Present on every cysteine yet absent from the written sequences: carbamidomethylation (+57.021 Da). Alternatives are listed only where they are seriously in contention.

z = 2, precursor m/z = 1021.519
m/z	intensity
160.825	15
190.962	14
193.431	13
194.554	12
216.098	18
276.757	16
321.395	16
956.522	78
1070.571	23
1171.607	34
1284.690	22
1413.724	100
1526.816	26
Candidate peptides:
1. TNNWIELTNPATNEVIGR: 90%
PTMs: none; Calculated monoisotopic mass: 2041.0229 Da; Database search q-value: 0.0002; Observed mass: 2041.023 Da; Residues the ladder does not order: T1-N2, N3-W4, T8-N9, P10-R18
Fragment assignments:
160.825	15	unassigned
190.962	14	unassigned
193.431	13	unassigned
194.554	12	unassigned
216.098	18	b2
276.757	16	unassigned
321.395	16	unassigned
956.522	78	y9
1070.571	23	unassigned
1171.607	34	y11
1284.690	22	y12
1413.724	100	y13
1526.816	26	y14

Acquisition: Organisms in this study: Spodoptera frugiperda and Trichoplusia ni. Peptides were produced with trypsin as the protease. Fragment peaks have been charge-reduced to 1+ wherever their charge could be determined.